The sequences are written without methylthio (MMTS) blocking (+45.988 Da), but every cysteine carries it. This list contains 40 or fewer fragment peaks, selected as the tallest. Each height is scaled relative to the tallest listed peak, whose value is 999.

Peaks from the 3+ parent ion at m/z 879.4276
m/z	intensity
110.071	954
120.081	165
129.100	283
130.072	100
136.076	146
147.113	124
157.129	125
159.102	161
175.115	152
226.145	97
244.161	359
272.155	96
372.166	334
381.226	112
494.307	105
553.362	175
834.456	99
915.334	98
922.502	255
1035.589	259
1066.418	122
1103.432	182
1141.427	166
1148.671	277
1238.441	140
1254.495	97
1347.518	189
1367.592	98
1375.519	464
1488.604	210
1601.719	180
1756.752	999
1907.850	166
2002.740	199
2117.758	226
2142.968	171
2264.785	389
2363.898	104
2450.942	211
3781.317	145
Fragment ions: 110.071 [imm H] | 136.076 [imm Y] | 147.113 [y1] | 372.166 [b3] | 381.226 [y3] | 494.307 [y4] | 922.502 [y8] | 1035.589 [y9] | 1066.418 [b9] | 1148.671 [y10] | 1347.518 [a12] | 1375.519 [b12] | 1488.604 [b13] | 2142.968 [b19]
Call: AYHYDAETDN(+0.98)GHLLIAELDIHPK
Confidence: 85%
Molecular formula: C118H174N30O39
Monoisotopic mass: 2635.2554 Da
Mass error: +2.1 ppm
Share of listed intensity explained: 42%
Bonds covered: 9 of 22
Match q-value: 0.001
Protein match: Pantetheinase (EOD39_10749, A0A662YUQ4)
Observed mass: 2635.261 Da
Residues whose order the peaks leave open: A1-H3, Y4-D9, N10-H12, A16-D19, H21-P22

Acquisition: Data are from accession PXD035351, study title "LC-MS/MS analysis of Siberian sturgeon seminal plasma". This sample is of Acipenser baerii origin. Protein digestion was performed with trypsin. The instrument in this experiment was Orbitrap Exploris 480.